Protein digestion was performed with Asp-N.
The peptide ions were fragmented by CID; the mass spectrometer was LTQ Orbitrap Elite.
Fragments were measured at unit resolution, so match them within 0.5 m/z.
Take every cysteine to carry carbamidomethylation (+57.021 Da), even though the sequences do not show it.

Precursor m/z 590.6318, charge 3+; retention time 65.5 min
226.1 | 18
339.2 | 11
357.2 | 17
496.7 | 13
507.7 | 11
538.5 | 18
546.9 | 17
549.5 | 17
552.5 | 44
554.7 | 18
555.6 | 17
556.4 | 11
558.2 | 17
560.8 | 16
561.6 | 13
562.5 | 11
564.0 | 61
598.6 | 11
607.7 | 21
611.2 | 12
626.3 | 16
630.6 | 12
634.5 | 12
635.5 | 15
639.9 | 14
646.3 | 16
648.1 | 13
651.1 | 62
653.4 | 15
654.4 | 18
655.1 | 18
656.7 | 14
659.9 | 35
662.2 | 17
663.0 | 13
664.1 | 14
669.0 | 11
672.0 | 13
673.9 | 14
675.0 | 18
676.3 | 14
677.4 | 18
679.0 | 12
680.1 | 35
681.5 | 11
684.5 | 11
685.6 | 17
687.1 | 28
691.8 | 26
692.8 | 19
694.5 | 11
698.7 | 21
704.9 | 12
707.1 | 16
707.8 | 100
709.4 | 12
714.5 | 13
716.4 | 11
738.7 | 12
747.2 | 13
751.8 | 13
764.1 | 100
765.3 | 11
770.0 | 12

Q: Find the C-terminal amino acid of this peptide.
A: Lysine, i.e. K.

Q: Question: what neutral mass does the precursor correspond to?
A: 1768.874 Da, from (m/z − 1.00728) × 3.

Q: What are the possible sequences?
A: DKILSSPEESKMFMK, confident, 99%

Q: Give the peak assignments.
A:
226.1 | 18 ?
339.2 | 11 ?
357.2 | 17 b3
496.7 | 13 ?
507.7 | 11 ?
538.5 | 18 ?
546.9 | 17 ?
549.5 | 17 ?
552.5 | 44 y14(3+)
554.7 | 18 ?
555.6 | 17 ?
556.4 | 11 y4
558.2 | 17 ?
560.8 | 16 ?
561.6 | 13 ?
562.5 | 11 ?
564.0 | 61 y9(2+)
598.6 | 11 ?
607.7 | 21 ?
611.2 | 12 ?
626.3 | 16 ?
630.6 | 12 ?
634.5 | 12 ?
635.5 | 15 ?
639.9 | 14 ?
646.3 | 16 ?
648.1 | 13 ?
651.1 | 62 y11(2+)
653.4 | 15 ?
654.4 | 18 ?
655.1 | 18 ?
656.7 | 14 ?
659.9 | 35 ?
662.2 | 17 ?
663.0 | 13 ?
664.1 | 14 ?
669.0 | 11 ?
672.0 | 13 ?
673.9 | 14 ?
675.0 | 18 ?
676.3 | 14 ?
677.4 | 18 ?
679.0 | 12 ?
680.1 | 35 ?
681.5 | 11 ?
684.5 | 11 y5
685.6 | 17 ?
687.1 | 28 ?
691.8 | 26 ?
692.8 | 19 ?
694.5 | 11 ?
698.7 | 21 ?
704.9 | 12 ?
707.1 | 16 ?
707.8 | 100 y12(2+)
709.4 | 12 ?
714.5 | 13 ?
716.4 | 11 ?
738.7 | 12 ?
747.2 | 13 ?
751.8 | 13 ?
764.1 | 100 y13(2+)
765.3 | 11 ?
770.0 | 12 ?

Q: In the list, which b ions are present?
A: b3.

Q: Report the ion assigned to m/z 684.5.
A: Peak m/z 684.5 -> y5: the last 5 residues (KMFMK), charge 1+.

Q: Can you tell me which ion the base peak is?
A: The peak at m/z 707.8 is the ion y12(2+), which here means the last 12 residues (LSSPEESKMFMK), charge 2+.